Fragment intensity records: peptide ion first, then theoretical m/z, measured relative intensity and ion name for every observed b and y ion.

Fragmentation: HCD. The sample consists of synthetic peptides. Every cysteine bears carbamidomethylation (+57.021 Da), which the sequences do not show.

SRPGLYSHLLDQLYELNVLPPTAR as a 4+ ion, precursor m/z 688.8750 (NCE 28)
175.119 (10) [y1]
222.632 (6) [y4^2]
244.140 (9) [b2]
271.158 (222) [y5^2]
327.700 (34) [y6^2]
434.256 (5) [y8^2]
444.257 (65) [y4]
449.730 (10) [b8^2]
456.574 (5) [b12^3]
494.268 (16) [b13^3]
506.272 (13) [b9^2]
541.309 (1000) [y5]
548.623 (54) [b14^3]
562.814 (13) [b10^2]
591.637 (63) [b15^3]
620.328 (27) [b11^2]
629.332 (40) [b16^3]
654.393 (315) [y6]
667.346 (20) [b17^3]
674.362 (8) [b6]
684.357 (144) [b12^2]
700.369 (174) [b18^3]
740.899 (338) [b13^2]
753.462 (77) [y7]
761.394 (8) [b7]
822.431 (173) [b14^2]
867.505 (99) [y8]
886.952 (508) [b15^2]
943.494 (143) [b16^2]
980.589 (17) [y9]
1000.515 (321) [b17^2]
1011.537 (11) [b9]
1050.050 (132) [b18^2]
1106.592 (18) [b19^2]
1109.631 (7) [y10]
1124.621 (8) [b10]
1239.648 (10) [b11]

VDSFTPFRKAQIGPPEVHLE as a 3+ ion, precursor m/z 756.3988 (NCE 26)
148.060 (27) [y1]
215.103 (204) [b2]
261.145 (240) [y2]
302.135 (185) [b3]
398.203 (250) [y3]
410.714 (151) [y7^2]
449.203 (57) [b4]
497.272 (260) [y4]
550.251 (129) [b5]
575.306 (72) [b10^2]
639.336 (158) [b11^2]
695.878 (232) [b12^2]
723.367 (312) [y6]
724.388 (208) [b13^2]
772.915 (36) [b14^2]
820.420 (397) [y7]
859.473 (1000) [y15^2]
877.441 (515) [y8]
885.962 (426) [b16^2]
909.997 (426) [y16^2]
935.497 (836) [b17^2]
983.531 (113) [y17^2]
990.525 (182) [y9]
1004.026 (396) [b18^2]
1027.047 (244) [y18^2]
1060.568 (25) [b19^2]
1078.568 (32) [b9]
1084.560 (175) [y19^2]
1149.605 (36) [b10]
1189.621 (23) [y11]
1277.664 (23) [b11]
1447.769 (53) [b13]

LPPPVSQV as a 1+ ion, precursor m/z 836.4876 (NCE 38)
211.144 (240) [b2]
246.145 (30) [y2]
308.197 (83) [b3]
333.177 (75) [y3]
405.250 (20) [b4]
432.245 (8) [y4]
504.318 (8) [b5]
529.298 (205) [y5]
626.351 (1000) [y6]
723.404 (300) [y7]

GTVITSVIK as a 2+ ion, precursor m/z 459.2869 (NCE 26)
147.113 (58) [y1]
159.076 (167) [b2]
258.145 (82) [b3]
260.197 (61) [y2]
330.718 (11) [y6^2]
359.265 (14) [y3]
380.252 (105) [y7^2]
430.776 (6) [y8^2]
446.297 (99) [y4]
472.277 (7) [b5]
547.345 (763) [y5]
559.309 (5) [b6]
660.429 (1000) [y6]
759.497 (468) [y7]
771.461 (4) [b8]

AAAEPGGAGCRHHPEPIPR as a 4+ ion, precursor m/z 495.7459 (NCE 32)
143.081 (206) [b2]
175.119 (44) [y1]
214.119 (87) [b3]
272.172 (52) [y2]
343.161 (29) [b4]
354.706 (89) [y6^2]
423.235 (49) [y7^2]
452.563 (52) [y11^3]
482.309 (107) [y4]
514.257 (64) [y14^3]
546.607 (1000) [y15^3]
569.815 (26) [y9^2]
570.271 (28) [b17^3]
589.622 (31) [y16^3]
613.301 (92) [y17^3]
678.341 (26) [y11^2]
708.404 (109) [y6]
742.370 (46) [y13^2]
770.881 (64) [y14^2]
819.408 (133) [y15^2]

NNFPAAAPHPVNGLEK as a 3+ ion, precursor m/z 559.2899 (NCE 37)
147.113 (153) [y1]
229.093 (854) [b2]
276.155 (114) [y2]
376.162 (236) [b3]
378.716 (70) [y7^2]
389.239 (20) [y3]
446.261 (64) [y4]
447.246 (145) [y8^2]
495.772 (183) [y9^2]
531.291 (54) [y10^2]
558.783 (7) [b11^2]
560.304 (161) [y5]
566.809 (88) [y11^2]
602.328 (169) [y12^2]
650.854 (233) [y13^2]
659.372 (57) [y6]
724.388 (16) [y14^2]
756.425 (1000) [y7]
893.484 (102) [y8]
990.537 (476) [y9]
1061.574 (73) [y10]
1132.611 (73) [y11]
1203.648 (58) [y12]
1300.701 (10) [y13]

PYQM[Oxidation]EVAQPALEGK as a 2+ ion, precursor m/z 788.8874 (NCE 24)
147.113 (36) [y1]
204.134 (252) [y2]
261.123 (126) [b2]
333.177 (200) [y3]
389.182 (271) [b3]
446.261 (118) [y4]
517.298 (32) [y5]
536.217 (133) [b4]
614.351 (1000) [y6]
658.829 (364) [y12^2]
665.260 (246) [b5]
740.361 (133) [y13^2]
742.409 (210) [y7]
764.328 (330) [b6]
813.446 (504) [y8]
835.365 (219) [b7]
912.515 (242) [y9]
963.424 (492) [b8]
1041.557 (177) [y10]
1131.514 (57) [b10]
1188.593 (240) [y11]
1244.598 (101) [b11]
1316.651 (67) [y12]
1373.641 (88) [b12]

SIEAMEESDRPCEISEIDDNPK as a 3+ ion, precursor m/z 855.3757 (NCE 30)
147.113 (206) [y1]
201.123 (1000) [b2]
244.166 (576) [y2]
330.166 (569) [b3]
358.208 (284) [y3]
401.203 (363) [b4]
473.235 (333) [y4]
588.262 (126) [y5]
708.819 (106) [y12^2]
786.870 (219) [y13^2]
887.899 (353) [y15^2]
917.421 (424) [y8]
952.421 (566) [y16^2]
1016.942 (713) [y17^2]
1082.462 (589) [y18^2]
1117.981 (559) [y19^2]
1182.502 (731) [y20^2]